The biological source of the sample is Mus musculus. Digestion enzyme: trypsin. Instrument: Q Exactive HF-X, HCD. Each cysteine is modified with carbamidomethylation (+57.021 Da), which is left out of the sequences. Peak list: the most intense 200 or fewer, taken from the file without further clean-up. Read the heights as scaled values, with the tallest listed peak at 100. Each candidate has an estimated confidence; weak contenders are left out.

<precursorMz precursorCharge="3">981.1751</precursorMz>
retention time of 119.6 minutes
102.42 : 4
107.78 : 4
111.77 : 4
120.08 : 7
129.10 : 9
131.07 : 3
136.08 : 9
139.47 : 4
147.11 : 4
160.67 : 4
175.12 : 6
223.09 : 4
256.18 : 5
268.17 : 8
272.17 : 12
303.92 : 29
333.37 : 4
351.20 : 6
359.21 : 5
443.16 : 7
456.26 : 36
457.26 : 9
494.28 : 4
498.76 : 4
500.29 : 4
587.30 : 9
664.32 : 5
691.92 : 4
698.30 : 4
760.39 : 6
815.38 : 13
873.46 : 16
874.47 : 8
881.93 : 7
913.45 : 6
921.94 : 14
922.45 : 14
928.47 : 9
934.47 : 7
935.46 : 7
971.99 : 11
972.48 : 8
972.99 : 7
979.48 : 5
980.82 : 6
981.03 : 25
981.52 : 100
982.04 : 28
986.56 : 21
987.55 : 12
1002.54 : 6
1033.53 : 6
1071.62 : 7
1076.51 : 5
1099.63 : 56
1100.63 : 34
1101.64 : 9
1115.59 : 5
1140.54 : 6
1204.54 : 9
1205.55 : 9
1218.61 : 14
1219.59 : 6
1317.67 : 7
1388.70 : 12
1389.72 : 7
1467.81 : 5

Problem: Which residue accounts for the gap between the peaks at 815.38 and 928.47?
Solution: The observed gap, 113.09, agrees with the residue mass of leucine or isoleucine (L/I), 113.08.

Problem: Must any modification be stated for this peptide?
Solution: Reportable modification: yes; oxidation on M18.

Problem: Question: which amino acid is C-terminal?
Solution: R (arginine).

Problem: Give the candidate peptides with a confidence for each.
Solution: RVPFMELIIPGITNGVEM(+15.99)LNNMPSPR
Estimated confidence: secure

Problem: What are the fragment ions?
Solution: 120.08 immonium F | 175.12 y1 | 256.18 b2 | 268.17 int IPG | 272.17 y2 | 359.21 y3 | 456.26 y4 | 457.26 y4+i | 500.29 b4 | 587.30 y5 | 760.39 b6 | 815.38 y7 | 873.46 b7 | 874.47 b7+i | 913.45 y17-17^2 | 921.94 y17^2 | 928.47 y8 | 986.56 b8 | 1099.63 b9 | 1140.54 y10-64 | 1204.54 y10 | 1205.55 y10+i

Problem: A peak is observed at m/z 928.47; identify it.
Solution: What appears at m/z 928.47 is y8, namely the last 8 residues (LNNMPSPR), charge 1+.

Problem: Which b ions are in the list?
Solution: b2, b4, b6, b7, b8 and b9.